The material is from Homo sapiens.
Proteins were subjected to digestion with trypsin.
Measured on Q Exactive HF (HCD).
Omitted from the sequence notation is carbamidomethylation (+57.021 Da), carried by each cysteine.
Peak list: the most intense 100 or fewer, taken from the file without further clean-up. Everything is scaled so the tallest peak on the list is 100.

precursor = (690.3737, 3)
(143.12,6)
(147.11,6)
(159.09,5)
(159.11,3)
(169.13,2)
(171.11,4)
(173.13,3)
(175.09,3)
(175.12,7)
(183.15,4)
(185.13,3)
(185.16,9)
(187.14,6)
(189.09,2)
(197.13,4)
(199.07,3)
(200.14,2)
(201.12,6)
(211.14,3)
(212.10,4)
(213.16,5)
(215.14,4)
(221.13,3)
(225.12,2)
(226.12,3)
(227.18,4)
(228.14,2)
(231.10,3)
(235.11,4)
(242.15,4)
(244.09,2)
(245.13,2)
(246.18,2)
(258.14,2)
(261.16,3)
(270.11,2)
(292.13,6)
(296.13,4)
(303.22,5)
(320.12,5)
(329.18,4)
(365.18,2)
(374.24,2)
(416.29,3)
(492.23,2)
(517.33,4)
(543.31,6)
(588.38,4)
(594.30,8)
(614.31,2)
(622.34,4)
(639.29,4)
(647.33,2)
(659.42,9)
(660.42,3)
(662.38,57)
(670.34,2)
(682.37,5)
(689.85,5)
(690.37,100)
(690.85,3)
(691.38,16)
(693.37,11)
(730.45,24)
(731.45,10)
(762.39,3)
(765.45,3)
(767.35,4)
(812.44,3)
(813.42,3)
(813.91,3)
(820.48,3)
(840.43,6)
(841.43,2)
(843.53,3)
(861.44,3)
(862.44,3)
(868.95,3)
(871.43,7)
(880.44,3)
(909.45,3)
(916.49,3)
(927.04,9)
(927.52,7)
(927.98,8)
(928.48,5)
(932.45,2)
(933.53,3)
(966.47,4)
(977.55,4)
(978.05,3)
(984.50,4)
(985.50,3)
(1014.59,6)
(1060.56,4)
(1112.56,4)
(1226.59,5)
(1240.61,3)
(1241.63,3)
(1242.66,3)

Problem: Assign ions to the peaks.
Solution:
mz,ion
147.11,y1 +K
246.18,y2 +V
416.29,y4 +GL
517.33,y5 +T
588.38,y6 +A
659.42,y7 +A
730.45,y8 +A
843.53,y9 +I
1014.59,y11 +GN
296.13,b3 +ASH
594.30,b7
693.37,b8 +V
840.43,b9 +F
984.50,b11 +SG
1112.56,b13 +AG
1226.59,b14 +N
670.34,b15(2+) +I
909.45,b10-H2O
966.47,b11-H2O
812.44,a9
690.37,precursor(3+)
292.13,internal-FSG
660.42,y7 13C
731.45,y8 13C
841.43,b9 13C
985.50,b11 13C

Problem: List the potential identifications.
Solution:
1) ASHLGGAVFSGAGNIAAATGLVK: 0.99

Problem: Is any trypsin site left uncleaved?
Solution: No.

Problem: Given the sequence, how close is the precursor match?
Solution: With a calculated m/z of 690.3761, the error comes to -3.5 ppm.